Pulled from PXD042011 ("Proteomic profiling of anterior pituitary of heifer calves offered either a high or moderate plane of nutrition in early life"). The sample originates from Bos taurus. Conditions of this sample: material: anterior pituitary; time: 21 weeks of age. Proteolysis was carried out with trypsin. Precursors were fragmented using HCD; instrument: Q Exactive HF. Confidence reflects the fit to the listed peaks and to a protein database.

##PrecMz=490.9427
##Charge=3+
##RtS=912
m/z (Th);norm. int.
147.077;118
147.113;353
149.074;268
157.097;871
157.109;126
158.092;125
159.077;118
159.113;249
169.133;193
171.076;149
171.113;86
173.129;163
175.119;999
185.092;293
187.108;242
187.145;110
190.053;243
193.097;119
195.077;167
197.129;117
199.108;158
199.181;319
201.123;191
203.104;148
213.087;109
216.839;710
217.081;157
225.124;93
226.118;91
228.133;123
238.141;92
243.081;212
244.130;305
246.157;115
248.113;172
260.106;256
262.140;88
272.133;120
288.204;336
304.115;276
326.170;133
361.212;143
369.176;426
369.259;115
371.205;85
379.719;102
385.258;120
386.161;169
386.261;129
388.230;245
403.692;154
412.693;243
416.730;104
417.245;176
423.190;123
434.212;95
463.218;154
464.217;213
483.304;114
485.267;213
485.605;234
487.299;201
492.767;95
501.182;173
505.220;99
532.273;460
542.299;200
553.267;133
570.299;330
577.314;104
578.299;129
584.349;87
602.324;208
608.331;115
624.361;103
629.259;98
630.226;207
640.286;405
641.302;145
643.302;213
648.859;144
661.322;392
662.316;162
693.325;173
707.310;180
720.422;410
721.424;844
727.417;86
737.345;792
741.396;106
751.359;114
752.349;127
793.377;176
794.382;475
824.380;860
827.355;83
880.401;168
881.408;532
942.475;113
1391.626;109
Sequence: RVLNTERDVVNR
Certainty: 0.90
Lower-ranked matches: none found
Mods: none; Error: -0.0 ppm; Matched intensity: 16%; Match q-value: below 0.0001; From protein: Sulfhydryl oxidase (QSOX1, F1MM32); Species: Bos taurus; Precursor neutral mass: 1469.806 Da; Residues whose order the peaks leave open: R1-V2, V10-N11
Marked peaks: 157.109 (y1-H2O); 158.092 (y1-NH3); 175.119 (y1); 272.133 (y2-NH3); 369.259 (b3); 371.205 (y3-NH3); 379.719 (y6 2+); 388.230 (y3); 483.304 (b4); 485.267 (precursor-NH3 3+); 485.605 (precursor-NH3 3+ 13C); 487.299 (y4); 492.767 (b8 2+); 542.299 (b9 2+); 584.349 (b5); 602.324 (y5); 608.331 (y10 2+); 648.859 (b11 2+); 741.396 (y6-NH3)